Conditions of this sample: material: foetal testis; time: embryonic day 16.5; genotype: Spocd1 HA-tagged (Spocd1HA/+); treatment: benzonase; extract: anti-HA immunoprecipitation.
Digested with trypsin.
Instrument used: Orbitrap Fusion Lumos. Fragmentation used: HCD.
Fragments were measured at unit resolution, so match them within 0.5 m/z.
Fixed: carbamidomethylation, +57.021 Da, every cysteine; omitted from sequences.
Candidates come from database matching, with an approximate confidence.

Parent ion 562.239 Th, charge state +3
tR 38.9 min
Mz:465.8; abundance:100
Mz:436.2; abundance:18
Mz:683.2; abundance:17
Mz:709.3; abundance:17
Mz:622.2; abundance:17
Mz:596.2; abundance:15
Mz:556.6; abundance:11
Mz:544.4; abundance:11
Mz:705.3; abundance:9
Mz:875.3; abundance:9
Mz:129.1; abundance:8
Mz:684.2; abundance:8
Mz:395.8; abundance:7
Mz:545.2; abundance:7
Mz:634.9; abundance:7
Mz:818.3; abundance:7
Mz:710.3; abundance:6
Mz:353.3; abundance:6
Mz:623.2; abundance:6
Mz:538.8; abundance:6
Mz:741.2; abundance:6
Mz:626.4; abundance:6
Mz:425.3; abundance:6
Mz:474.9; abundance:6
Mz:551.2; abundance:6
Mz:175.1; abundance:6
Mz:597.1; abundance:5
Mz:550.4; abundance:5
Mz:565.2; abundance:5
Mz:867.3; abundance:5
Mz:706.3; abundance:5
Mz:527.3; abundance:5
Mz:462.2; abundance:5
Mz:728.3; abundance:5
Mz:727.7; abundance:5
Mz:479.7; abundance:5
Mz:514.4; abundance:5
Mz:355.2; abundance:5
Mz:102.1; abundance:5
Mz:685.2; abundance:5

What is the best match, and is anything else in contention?
#1 CDERGSLGTSGETCR	confident, 99%

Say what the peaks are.
175.1	y1 +R
436.2	y3 +TC
565.2	y4 +E
622.2	y5 +G
709.3	y6 +S
355.2	y6++
867.3	y8 +GT
705.3	b6
353.3	b6++
818.3	b7 +L
875.3	b8 +G
479.7	b9-H2O++
556.6	parent-H2O+++
623.2	y5 isotope
706.3	b6 isotope
710.3	y6 isotope

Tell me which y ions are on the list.
y1, y3, y4, y5, y6 and y8.

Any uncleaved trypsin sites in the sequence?
The chain stayed uncut after R4, which makes 1.